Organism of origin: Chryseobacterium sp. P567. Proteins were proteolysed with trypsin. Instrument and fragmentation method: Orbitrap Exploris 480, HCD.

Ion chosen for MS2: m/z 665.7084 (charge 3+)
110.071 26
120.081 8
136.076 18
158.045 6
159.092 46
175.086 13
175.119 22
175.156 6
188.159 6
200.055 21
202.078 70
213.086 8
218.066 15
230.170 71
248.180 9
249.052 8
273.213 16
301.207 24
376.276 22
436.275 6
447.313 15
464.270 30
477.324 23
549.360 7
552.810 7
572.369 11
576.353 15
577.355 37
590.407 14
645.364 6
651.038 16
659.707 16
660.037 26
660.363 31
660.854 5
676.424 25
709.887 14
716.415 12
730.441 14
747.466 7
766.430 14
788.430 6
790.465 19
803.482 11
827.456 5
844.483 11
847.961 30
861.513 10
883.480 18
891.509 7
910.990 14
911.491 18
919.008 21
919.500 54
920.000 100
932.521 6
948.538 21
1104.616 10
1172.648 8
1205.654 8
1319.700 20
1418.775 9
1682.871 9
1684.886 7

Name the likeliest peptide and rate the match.
- (tmt)-AYLVNTGWNGTGK(tmt)R (near certain, 99%)

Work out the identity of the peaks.
230.170 intact tag, 159.092 imm W, 577.355 b3, 464.270 b2, 847.961 y13++, 660.037 precursor-NH3+++, 676.424 b4, 301.207 b1, 175.119 y1, 948.538 b7, 1319.700 y10, 790.465 b5, 136.076 imm Y, 273.213 a1, 659.707 precursor-H2O+++, 766.430 y12++, 730.441 y5-NH3, 709.887 y11++, 844.483 y6-NH3, 572.369 y3-NH3, 1104.616 y8, 861.513 y6, 1418.775 y11, 1205.654 y9, 891.509 b6, 549.360 a3, 747.466 y5, 552.810 y8++, 436.275 a2